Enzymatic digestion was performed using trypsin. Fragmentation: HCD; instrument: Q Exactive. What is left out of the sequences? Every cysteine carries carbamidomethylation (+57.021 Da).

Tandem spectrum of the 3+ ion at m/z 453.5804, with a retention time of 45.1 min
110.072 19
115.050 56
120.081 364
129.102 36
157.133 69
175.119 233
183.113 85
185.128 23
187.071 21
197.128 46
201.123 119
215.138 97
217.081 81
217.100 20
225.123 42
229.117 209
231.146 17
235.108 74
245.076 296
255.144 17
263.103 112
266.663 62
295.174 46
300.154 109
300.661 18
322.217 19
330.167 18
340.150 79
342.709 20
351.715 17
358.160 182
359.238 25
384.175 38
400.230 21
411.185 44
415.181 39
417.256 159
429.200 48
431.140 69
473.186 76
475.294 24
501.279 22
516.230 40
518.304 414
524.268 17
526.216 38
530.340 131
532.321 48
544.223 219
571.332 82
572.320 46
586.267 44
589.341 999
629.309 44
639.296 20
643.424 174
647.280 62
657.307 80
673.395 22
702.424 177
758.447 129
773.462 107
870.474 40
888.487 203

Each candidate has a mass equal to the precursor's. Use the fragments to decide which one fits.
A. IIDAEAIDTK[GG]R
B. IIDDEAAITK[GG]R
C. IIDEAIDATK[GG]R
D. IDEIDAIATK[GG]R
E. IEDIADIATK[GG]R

IDEIDAIATK[GG]R, candidate D.

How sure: 99%
Fragment assignments:
175.12,y(1)
417.26,y(2)
518.30,y(3)
589.34,y(4)
295.17,y(4)²⁺
702.42,y(5)
351.72,y(5)²⁺
773.46,y(6)
888.49,y(7)
229.12,b(2)
358.16,b(3)
586.27,b(5)
657.31,b(6)
400.23,y(2)-NH3
501.28,y(3)-NH3
571.33,y(4)-H2O
342.71,y(5)-H2O²⁺
870.47,y(7)-H2O
340.15,b(3)-H2O
639.30,b(6)-H2O
201.12,a(2)
330.17,a(3)
629.31,a(6)
157.13,internal AI-CO
185.13,internal AI
187.07,internal DA
217.08,internal DE-CO
245.08,internal DE
300.15,internal IDA
429.20,internal EIDA
473.19,internal DEID